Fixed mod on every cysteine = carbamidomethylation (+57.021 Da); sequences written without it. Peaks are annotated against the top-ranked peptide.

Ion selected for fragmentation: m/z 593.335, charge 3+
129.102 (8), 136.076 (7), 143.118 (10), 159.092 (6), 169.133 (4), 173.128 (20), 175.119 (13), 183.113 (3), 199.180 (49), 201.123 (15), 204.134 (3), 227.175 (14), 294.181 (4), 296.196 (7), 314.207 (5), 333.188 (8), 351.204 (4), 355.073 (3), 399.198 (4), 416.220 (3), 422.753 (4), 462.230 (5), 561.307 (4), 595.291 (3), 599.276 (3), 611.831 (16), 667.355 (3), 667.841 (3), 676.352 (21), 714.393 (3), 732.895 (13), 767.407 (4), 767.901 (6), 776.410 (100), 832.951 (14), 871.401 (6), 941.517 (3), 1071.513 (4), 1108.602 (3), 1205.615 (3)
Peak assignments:
* 136.076 = imm(Y)
* 173.128 = int(IS-CO)
* 175.119 = y1
* 183.113 = int(IS-H2O)
* 199.180 = a2
* 201.123 = int(IS)
* 227.175 = b2
* 296.196 = b3-H2O
* 314.207 = b3
* 333.188 = y3
* 422.753 = y7^2
* 462.230 = y4
* 561.307 = y9^2
* 611.831 = y10^2
* 667.841 = y11-NH3^2
* 676.352 = y11^2
* 714.393 = y6-NH3
* 732.895 = y12^2
* 767.407 = y13-H2O^2
* 767.901 = y13-NH3^2
* 776.410 = y13^2
* 832.951 = y14^2
* 941.517 = y8-NH3
Peptide call: IISLETYNLLREGTR (secure, 99%)
Modifications: none | Molecular formula: C78H132N22O25 | Calculated monoisotopic mass: 1776.9734 Da | Matched intensity: 82% | Bond coverage: 10 of 14 | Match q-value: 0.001 | Protein match: Plectin (PLEC, Q15149) | Precursor neutral mass: 1776.983 Da | Order not fixed by the main ion series: Y7-N8, L9-R11, G13-T14

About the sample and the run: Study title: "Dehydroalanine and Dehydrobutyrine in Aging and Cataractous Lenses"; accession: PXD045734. organism=Homo sapiens. Protein cleavage by trypsin. Peptides were fragmented with HCD and the spectra were recorded on Q Exactive.